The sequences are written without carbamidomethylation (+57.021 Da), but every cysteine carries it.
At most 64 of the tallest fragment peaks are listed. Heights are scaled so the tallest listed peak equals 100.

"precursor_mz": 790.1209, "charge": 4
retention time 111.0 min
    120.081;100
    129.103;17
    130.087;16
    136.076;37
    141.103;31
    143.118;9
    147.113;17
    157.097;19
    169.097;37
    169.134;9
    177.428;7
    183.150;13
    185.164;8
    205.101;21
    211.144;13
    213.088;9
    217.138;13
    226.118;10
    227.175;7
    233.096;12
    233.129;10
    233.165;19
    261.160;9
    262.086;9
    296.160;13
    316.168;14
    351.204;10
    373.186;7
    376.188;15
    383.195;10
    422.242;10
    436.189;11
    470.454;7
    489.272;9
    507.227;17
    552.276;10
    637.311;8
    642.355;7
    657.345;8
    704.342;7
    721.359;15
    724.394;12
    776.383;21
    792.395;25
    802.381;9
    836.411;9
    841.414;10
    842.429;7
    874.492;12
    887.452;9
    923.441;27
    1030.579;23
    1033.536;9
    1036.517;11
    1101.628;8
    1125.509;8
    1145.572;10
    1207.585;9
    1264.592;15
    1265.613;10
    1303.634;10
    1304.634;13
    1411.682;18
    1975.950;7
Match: TMAPDSAGSQFFIMANNAPHLDGQYAAFGK
Certainty: 60%
Also possible: other (confidence 40%)
Precursor neutral mass: 3156.454 Da
Peak assignments:
mz,ion
120.081,imm. F
129.103,y1-H2O
130.087,y1-NH3
136.076,imm. Y
147.113,y1
205.101,a2
233.096,b2
316.168,int IMA
351.204,y3
422.242,y4
841.414,y8
1303.634,y12
1304.634,y12 13C

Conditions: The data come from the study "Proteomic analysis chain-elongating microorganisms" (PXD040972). The sample: organism: Clostridium kluyveri-dominated enrichment culture; material: cell pellet; medium: mineral medium. Proteins were subjected to digestion with trypsin. MS2 spectra: HCD, acquired on Q Exactive.